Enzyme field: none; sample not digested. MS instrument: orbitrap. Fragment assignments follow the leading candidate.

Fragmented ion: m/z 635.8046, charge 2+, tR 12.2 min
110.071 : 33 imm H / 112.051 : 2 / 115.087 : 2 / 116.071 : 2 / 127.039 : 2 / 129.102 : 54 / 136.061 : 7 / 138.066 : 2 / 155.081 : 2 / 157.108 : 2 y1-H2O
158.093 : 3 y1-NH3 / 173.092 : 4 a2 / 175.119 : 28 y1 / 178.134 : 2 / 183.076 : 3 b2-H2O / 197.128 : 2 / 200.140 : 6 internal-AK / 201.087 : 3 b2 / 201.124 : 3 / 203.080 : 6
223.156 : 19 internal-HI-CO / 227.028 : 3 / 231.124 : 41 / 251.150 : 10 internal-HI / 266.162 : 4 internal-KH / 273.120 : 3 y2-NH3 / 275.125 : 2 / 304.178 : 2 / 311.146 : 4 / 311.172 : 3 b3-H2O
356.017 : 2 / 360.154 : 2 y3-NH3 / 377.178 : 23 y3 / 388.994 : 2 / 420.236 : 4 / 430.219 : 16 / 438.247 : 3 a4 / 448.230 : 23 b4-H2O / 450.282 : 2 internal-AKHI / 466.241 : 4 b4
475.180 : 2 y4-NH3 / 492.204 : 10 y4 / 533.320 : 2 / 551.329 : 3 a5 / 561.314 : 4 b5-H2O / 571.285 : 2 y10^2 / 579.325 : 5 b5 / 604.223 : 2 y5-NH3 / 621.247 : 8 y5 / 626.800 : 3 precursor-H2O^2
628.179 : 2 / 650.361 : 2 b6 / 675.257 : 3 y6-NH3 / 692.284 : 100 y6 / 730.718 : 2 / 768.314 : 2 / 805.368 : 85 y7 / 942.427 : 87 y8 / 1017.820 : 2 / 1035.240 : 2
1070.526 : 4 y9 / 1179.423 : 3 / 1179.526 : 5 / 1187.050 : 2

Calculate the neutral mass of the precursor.
1269.595 Da, the result of (m/z minus 1.00728) times 2.

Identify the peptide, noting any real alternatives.
EAKHIAEDSDR (0.99)